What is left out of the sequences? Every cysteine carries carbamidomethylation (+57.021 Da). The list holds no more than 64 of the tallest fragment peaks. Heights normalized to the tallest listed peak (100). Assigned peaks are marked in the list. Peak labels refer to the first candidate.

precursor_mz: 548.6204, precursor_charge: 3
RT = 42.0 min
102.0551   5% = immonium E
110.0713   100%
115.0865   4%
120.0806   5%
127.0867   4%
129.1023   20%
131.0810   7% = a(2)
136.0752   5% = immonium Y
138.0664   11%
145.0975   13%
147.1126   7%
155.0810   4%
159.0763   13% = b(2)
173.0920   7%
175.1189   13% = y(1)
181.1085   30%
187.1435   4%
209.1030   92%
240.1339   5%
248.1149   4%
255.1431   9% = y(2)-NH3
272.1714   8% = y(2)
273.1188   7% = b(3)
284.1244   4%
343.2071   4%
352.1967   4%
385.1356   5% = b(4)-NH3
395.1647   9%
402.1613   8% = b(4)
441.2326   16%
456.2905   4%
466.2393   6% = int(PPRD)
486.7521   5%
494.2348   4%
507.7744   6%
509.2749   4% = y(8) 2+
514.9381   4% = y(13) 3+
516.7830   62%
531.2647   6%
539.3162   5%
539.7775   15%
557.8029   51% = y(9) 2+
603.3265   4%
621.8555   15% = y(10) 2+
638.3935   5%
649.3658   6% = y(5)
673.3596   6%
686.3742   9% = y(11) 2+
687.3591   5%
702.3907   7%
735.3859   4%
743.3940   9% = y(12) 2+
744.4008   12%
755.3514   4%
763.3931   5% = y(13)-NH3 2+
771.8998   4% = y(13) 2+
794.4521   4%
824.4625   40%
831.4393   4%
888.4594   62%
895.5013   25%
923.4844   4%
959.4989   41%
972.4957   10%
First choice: TGNEKPPRDLYTPR
Confidence: very high, 99%
Modified residues: none | Formula: C71H114N22O23 | Error: -2.0 ppm | Share of listed intensity explained: 22% | Cleavages seen: 9 of 13 | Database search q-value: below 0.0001 | Neutral mass: 1642.839 Da | Residues whose order the peaks leave open: P7-D9, L10-T12
Likely co-fragmented peptide: HAGEVM[Oxidation]LAPR [z=2] - b(2) 209.10, y(3) 343.21, b(4) 395.16, y(4) 456.29, b(5) 494.23, y(5) 603.33, y(6) 702.39, y(7) 831.44, y(8) 888.46, y(9) 959.50

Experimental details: The proteins had been digested by trypsin. Fragmentation was carried out by HCD, with Orbitrap Exploris 480 as the instrument.